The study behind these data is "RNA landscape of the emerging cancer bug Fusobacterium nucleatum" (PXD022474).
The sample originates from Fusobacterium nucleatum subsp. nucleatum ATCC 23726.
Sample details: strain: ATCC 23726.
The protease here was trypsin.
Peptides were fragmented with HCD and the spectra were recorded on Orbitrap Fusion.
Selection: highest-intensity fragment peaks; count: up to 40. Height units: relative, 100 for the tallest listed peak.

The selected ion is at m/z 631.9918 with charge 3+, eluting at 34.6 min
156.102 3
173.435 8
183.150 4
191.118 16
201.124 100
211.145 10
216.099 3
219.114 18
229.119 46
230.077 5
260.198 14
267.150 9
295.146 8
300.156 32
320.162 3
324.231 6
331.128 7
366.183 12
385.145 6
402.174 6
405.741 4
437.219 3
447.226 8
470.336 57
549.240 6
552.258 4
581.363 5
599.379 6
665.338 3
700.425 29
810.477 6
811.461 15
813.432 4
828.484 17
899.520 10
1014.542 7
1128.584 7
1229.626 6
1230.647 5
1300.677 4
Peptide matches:
1) DIAFFATNDAQTEPLLK - strong, 85%
2) DIAFFATNDAQTEPLIK - very weak, 15%
PTMs: none
Elemental formula: C86H132N20O28
Theoretical neutral mass: 1892.9520 Da
Error: +0.8 ppm
Intensity explained: 92%
Residues whose order the peaks leave open: D1-I2, P14-L15, L16-K17
Assigned peaks (first sequence):
156.102 3 unknown
173.435 8 unknown
183.150 4 int. PL-CO
191.118 16 int. AF-CO
201.124 100 a2
211.145 10 int. PL
216.099 3 int. TN
219.114 18 int. AF
229.119 46 b2
230.077 5 int. ND
260.198 14 y2
267.150 9 int. FF-CO
295.146 8 int. FF
300.156 32 b3
320.162 3 int. FAT
324.231 6 int. PLL
331.128 7 int. TND
366.183 12 int. AFF
385.145 6 unknown
402.174 6 unknown
405.741 4 y7-H2O(2+)
437.219 3 int. AFFA
447.226 8 b4
470.336 57 y4
549.240 6 unknown
552.258 4 unknown
581.363 5 y5-H2O
599.379 6 y5
665.338 3 b6
700.425 29 y6
810.477 6 y7-H2O
811.461 15 y7-NH3
813.432 4 unknown
828.484 17 y7
899.520 10 y8
1014.542 7 y9
1128.584 7 y10
1229.626 6 y11
1230.647 5 unknown
1300.677 4 y12